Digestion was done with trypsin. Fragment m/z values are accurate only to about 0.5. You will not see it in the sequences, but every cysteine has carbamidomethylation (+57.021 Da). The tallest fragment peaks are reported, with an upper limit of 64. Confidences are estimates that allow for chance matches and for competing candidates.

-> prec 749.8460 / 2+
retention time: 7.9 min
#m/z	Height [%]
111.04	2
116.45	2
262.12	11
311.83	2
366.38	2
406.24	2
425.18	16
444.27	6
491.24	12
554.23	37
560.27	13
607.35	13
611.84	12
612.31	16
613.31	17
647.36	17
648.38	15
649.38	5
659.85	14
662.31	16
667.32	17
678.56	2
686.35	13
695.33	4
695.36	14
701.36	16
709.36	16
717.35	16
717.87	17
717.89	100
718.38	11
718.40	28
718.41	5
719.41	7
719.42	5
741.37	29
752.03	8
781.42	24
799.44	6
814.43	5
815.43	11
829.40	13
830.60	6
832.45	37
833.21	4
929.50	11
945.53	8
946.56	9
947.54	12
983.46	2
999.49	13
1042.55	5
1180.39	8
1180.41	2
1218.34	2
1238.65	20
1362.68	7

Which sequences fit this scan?
M[Oxidation]NYELNANKEEK
Confidence: 0.99

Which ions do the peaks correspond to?
b2 at 262.12, b3 at 425.18, b4 at 554.23, b10^2 at 612.31, y5 at 647.36, b5 at 667.32, y6-NH3 at 701.36, y6 at 718.40, b6 at 781.42, y7-H2O at 814.43, y7-NH3 at 815.43, y7 at 832.45, y8 at 945.53

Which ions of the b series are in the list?
b2, b3, b4, b5, b6 and b10.